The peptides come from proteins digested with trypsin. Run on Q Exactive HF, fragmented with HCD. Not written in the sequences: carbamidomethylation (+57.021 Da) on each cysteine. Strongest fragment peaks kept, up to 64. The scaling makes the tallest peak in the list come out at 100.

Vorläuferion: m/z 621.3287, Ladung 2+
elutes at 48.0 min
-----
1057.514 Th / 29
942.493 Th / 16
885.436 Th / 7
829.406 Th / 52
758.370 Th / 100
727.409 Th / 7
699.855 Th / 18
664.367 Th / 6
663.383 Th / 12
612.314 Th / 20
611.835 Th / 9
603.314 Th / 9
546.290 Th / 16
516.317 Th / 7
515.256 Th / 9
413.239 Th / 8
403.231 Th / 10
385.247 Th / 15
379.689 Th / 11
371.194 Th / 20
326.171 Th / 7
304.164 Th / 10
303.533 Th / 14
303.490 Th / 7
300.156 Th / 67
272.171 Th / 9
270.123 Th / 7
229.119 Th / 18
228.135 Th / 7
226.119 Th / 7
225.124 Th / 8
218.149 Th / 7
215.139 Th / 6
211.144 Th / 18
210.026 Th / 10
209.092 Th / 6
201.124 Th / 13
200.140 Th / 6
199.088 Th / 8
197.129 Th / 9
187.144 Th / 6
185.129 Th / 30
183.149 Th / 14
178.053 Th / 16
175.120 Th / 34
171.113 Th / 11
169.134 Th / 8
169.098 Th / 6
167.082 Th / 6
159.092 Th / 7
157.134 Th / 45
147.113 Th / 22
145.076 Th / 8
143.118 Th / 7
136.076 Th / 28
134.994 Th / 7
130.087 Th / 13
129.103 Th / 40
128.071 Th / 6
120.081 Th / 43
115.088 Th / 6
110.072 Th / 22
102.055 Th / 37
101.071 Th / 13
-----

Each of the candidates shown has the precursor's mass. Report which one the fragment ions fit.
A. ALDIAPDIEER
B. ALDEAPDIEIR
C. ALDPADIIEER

Chosen: A (ALDIAPDIEER).

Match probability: 99%
Interpreted peaks:
| m/z | ion |
|---|---|
| 758.370 | y6 |
| 300.156 | b3 |
| 829.406 | y7 |
| 157.134 | a2 |
| 102.055 | Imm-E |
| 175.120 | y1 |
| 185.129 | b2 |
| 1057.514 | y9 |
| 612.314 | precursor-H2O^2 |
| 229.119 | int. LD |
| 942.493 | y8 |
| 546.290 | y4 |
| 385.247 | a4 |
| 201.124 | int. LD-CO |
| 379.689 | y6^2 |
| 304.164 | y2 |
| 413.239 | b4 |
| 326.171 | int. PDI |
| 169.098 | int. AP |